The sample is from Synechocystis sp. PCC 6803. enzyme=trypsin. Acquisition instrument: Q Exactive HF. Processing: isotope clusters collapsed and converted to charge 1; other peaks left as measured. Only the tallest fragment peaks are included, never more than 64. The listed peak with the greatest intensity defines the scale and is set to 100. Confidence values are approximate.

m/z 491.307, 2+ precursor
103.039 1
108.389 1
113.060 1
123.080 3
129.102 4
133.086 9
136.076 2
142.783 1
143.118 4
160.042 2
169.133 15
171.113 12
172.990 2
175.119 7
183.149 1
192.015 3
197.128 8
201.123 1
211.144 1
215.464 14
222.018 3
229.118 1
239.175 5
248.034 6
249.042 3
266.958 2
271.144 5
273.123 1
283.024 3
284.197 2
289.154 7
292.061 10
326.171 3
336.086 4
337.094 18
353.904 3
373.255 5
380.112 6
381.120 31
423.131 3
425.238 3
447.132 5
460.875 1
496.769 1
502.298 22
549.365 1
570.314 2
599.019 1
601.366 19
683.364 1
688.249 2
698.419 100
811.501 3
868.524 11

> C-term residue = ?
Arginine, symbol R.

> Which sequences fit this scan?
LGLPVEVVR
Confidence in the match: almost certain

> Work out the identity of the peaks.
143.118 a2, 169.133 PV-CO internal, 171.113 b2, 175.119 y1, 183.149 LP-CO internal, 197.128 PV internal, 201.123 VE-CO internal, 211.144 LP internal, 229.118 VE internal, 284.197 b3, 326.171 PVE internal, 373.255 y3, 425.238 PVEV internal, 502.298 y4, 601.366 y5, 698.419 y6, 811.501 y7, 868.524 y8

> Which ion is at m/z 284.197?
Ion b3 is the peak at m/z 284.197: the first 3 residues (LGL), charge 1+.

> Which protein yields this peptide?
Sll0180 protein (sll0180, Q55776), residues 337 to 345.

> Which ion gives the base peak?
That's y6 at m/z 698.419, in other words the last 6 residues (PVEVVR), charge 1+.

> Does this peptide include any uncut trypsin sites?
Count: 0.